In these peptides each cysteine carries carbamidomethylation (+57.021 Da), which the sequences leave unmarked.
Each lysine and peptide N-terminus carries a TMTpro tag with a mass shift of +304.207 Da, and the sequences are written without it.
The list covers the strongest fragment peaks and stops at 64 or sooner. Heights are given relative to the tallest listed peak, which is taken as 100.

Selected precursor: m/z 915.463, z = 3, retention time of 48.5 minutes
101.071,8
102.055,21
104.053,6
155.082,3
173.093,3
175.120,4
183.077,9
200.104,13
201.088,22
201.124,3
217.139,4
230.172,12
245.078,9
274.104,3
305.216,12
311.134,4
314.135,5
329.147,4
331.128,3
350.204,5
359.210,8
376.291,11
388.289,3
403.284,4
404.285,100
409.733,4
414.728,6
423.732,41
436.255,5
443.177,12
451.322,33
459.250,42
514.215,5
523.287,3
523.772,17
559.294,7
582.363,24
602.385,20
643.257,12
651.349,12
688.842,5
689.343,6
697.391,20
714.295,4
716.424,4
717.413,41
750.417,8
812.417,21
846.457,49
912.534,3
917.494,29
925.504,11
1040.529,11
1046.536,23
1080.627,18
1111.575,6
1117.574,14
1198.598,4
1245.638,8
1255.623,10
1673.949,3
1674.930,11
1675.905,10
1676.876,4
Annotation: y1 = 451.32, y2 = 582.36, y3 = 697.39, y4 = 812.42, y5 = 925.50, y6 = 1040.53, y7 = 1111.58, y8 = 1198.60, y9 = 1255.62, b1 = 404.29, b3 = 602.39, b4 = 717.41, b5 = 846.46, b6 = 917.49, b7 = 1046.54, b8 = 1117.57, b9 = 1245.64, a1 = 376.29, int EA-CO = 173.09, int EA-H2O = 183.08, int AQ = 200.10, int EA = 201.09, int DE = 245.08, int SAD = 274.10, int EAQ-H2O = 311.13, int PTD = 314.14, int EAQ = 329.15, int GSAD = 331.13, int PTDE = 443.18, int PTDEA = 514.22, int PTDEAE = 643.26, imm(Q) = 101.07, imm(E) = 102.06, imm(M) = 104.05, cleaved tag = 305.22
Sequence: VPTDEAEAQMLGSADLDDMK
Confidence: very high
Matched intensity: 69%
Protein match: Anion exchange protein 3 (Slc4a3, P16283)
Location: 250-269
Protein's organism: Mus musculus
Apparently also in the isolation window: MSQVPAPVPLMSLR (2+), giving y1 = 175.12, b2 = 523.29, b3 = 651.35, b4 = 750.42, y8 = 912.53, y10 = 1080.63

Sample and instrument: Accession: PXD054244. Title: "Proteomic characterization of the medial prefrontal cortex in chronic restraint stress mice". The biological material was derived from Mus musculus. The proteins underwent trypsin digestion. Data were collected on Orbitrap Fusion Lumos.